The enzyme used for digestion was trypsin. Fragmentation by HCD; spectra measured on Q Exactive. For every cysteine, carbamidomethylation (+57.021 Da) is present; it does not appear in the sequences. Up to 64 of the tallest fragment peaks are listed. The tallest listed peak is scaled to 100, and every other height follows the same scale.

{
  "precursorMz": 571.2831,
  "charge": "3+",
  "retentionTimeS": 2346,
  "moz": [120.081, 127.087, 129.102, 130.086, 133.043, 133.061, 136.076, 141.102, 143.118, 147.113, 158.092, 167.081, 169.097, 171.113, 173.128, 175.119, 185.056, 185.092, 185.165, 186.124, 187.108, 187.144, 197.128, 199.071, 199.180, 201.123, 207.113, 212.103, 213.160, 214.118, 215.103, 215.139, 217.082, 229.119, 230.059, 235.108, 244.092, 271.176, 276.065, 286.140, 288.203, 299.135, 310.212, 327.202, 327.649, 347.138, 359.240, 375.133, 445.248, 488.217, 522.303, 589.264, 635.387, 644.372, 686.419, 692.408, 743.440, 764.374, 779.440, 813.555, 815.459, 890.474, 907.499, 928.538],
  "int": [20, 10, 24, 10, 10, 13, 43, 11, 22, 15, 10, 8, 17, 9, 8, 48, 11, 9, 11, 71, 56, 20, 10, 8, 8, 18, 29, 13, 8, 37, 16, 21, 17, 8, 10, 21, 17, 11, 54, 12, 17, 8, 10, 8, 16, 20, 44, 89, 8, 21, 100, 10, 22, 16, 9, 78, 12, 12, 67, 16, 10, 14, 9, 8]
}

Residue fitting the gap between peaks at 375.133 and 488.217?
That is a gap of 113.084, so it matches leucine or isoleucine (L/I) (residue mass 113.084).

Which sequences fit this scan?
CDVLTTDQSGLYALR
P(correct): 99%

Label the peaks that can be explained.
133.043 is a1, 136.076 is immonium Y, 143.118 is GL-28 internal, 158.092 is y1-17, 171.113 is GL internal, 175.119 is y1, 185.165 is VL-28 internal, 187.108 is DV-28 internal, 187.144 is LT-28 internal, 197.128 is LT-18 internal, 199.071 is TD-18 internal, 207.113 is YA-28 internal, 213.160 is VL internal, 215.103 is DV internal, 215.139 is LT internal, 217.082 is TD internal, 235.108 is YA internal, 244.092 is DQ internal, 271.176 is y2-17, 276.065 is b2, 288.203 is y2, 347.138 is a3, 359.240 is y3, 375.133 is b3, 445.248 is y8-18^2, 488.217 is b4, 522.303 is y4, 589.264 is b5, 635.387 is y5, 692.408 is y6, 779.440 is y7, 890.474 is y8-17, 907.499 is y8

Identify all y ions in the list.
y1, y2, y3, y4, y5, y6, y7 and y8.

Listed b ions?
b2, b3, b4 and b5.

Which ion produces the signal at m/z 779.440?
Assignment for m/z 779.440: y7, i.e. the last 7 residues (SGLYALR), charge 1+.